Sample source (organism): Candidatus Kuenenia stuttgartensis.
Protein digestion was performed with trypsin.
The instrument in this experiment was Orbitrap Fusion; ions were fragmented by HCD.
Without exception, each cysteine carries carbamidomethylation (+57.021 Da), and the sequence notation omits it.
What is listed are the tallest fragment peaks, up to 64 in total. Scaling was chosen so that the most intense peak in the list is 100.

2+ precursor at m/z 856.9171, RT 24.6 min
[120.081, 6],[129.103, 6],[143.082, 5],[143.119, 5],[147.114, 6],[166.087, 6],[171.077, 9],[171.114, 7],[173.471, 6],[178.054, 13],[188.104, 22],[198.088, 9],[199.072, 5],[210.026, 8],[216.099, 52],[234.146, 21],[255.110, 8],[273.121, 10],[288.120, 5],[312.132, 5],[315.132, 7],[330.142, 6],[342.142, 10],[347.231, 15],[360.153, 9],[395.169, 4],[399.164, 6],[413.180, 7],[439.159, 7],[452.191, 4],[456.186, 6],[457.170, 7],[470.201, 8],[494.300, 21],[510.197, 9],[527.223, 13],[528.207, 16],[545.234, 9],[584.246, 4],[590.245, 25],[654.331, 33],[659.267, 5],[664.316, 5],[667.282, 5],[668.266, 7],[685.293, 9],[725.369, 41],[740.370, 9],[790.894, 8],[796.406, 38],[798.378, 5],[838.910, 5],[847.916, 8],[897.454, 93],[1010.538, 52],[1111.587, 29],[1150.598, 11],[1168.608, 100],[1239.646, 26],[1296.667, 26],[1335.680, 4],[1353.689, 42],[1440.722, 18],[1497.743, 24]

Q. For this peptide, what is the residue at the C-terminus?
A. Lysine [K].

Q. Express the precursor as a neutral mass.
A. Result 1711.820 Da; calc: (m/z − 1.00728) × 2.

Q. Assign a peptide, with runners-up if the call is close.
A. NTGSGGAGTITAACFLSK
Assignment confidence: confident

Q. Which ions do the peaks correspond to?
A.
* 120.08 = immonium F
* 129.10 = y1-H2O
* 143.08 = int. AA
* 147.11 = y1
* 188.10 = a2
* 198.09 = b2-H2O
* 199.07 = b2-NH3
* 216.10 = b2
* 234.15 = y2
* 255.11 = b3-H2O
* 273.12 = b3
* 342.14 = b4-H2O
* 347.23 = y3
* 360.15 = b4
* 399.16 = b5-H2O
* 456.19 = b6-H2O
* 457.17 = b6-NH3
* 494.30 = y4
* 527.22 = b7-H2O
* 528.21 = b7-NH3
* 545.23 = b7
* 584.25 = b8-H2O
* 654.33 = y5
* 685.29 = b9-H2O
* 725.37 = y6
* 740.37 = y16-H2O++
* 790.89 = y17-H2O++
* 796.41 = y7
* 798.38 = b10-H2O
* 847.92 = precursor-H2O++
* 897.45 = y8
* 1010.54 = y9
* 1111.59 = y10
* 1150.60 = y11-H2O
* 1168.61 = y11
* 1239.65 = y12
* 1296.67 = y13
* 1335.68 = y14-H2O
* 1353.69 = y14
* 1440.72 = y15
* 1497.74 = y16

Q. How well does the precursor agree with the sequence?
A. Taking 856.9172 as the calculated m/z, the error equals -0.2 ppm.